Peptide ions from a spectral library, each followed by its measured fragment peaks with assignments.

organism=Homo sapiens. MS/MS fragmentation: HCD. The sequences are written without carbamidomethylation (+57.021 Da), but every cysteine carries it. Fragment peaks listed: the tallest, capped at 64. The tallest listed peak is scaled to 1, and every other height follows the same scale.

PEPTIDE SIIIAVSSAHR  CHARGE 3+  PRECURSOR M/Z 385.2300
110.072=0.03 imm. H
121.887=0.01
128.108=0.05
143.119=0.12 AV-CO internal
157.135=0.04 IA-CO internal
171.114=0.03 AV internal
173.129=1.00 a2+
173.144=0.04
175.120=0.16 y1+
185.129=0.10 IA internal
185.166=0.11
199.182=0.41 II-CO internal
201.125=0.18 b2+
213.161=0.04
225.044=0.03
227.177=0.18 II internal
237.990=0.02
239.097=0.03
251.951=0.02
252.146=0.02
281.981=0.03
298.216=0.05 IIA internal
364.197=0.04 y7++
383.216=0.03 y3+
392.852=0.03
456.295=0.03
470.248=0.11 y4+
541.332=0.03
557.282=0.51 y5+
559.352=0.21
656.351=0.32 y6+
658.417=0.26
710.360=0.04 y7-NH3+
727.388=0.71 y7+
840.479=0.04 y8+
How sure: confident